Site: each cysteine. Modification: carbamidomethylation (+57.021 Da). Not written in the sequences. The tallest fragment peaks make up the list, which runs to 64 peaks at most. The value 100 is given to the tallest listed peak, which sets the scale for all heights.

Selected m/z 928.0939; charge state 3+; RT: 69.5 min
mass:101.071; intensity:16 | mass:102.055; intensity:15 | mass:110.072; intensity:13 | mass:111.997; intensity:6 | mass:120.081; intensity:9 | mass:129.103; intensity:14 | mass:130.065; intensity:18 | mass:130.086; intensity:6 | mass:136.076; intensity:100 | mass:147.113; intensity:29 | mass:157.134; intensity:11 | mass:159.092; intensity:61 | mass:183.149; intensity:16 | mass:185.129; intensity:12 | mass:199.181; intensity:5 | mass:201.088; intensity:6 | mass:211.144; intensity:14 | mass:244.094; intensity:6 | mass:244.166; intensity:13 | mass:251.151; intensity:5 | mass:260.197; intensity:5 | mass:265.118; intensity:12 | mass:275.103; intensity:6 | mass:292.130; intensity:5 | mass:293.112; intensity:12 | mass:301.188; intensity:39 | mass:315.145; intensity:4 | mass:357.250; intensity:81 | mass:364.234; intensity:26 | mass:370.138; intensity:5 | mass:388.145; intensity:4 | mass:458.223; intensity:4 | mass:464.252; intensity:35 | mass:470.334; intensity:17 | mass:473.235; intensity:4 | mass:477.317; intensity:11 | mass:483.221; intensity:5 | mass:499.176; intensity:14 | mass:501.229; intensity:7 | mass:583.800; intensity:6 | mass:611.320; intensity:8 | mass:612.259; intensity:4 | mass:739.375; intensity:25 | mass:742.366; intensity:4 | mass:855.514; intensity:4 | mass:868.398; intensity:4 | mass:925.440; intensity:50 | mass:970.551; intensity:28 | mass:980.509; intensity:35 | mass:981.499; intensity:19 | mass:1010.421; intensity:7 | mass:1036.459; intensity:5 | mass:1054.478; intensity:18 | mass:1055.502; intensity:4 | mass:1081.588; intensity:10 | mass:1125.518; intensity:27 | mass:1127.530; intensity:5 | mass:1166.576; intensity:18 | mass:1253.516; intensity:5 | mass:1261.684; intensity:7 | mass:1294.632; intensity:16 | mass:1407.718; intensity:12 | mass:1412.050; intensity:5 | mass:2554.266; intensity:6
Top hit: ALSDACTYAGLEYEIAEGEGAFYGPK
Estimated confidence: good, 90%
Elemental formula: C124H180N28O43S
Monoisotopic mass: 2781.2480 Da
Intensity explained: 44%
Backbone bonds with an ion: 12 of 25
Neutral mass: 2781.260 Da
Residues whose order the peaks leave open: A1-L2, S3-A5, C6-G10, L11-I15, G18-E19, G20-A21
Annotation: imm(E) = 102.055, imm(F) = 120.081, y_1-H2O = 129.103, y_1-NH3 = 130.086, imm(Y) = 136.076, y_1 = 147.113, a_2 = 157.134, b_2 = 185.129, internal-GEG = 244.094, y_2 = 244.166, internal-YAG = 292.130, y_3 = 301.188, b_5 = 458.223, y_4 = 464.252, y_5 = 611.320, y_7 = 739.375, y_9 = 925.440, b_10 = 1010.421, y_10-H2O = 1036.459, y_10 = 1054.478, y_11 = 1125.518

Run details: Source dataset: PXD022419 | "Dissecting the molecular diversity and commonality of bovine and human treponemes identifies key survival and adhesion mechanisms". Sample details: organism: Treponema pedis; material: cell pellet. Proteins were cut into peptides with trypsin. Tandem mass spectra were obtained on Q Exactive.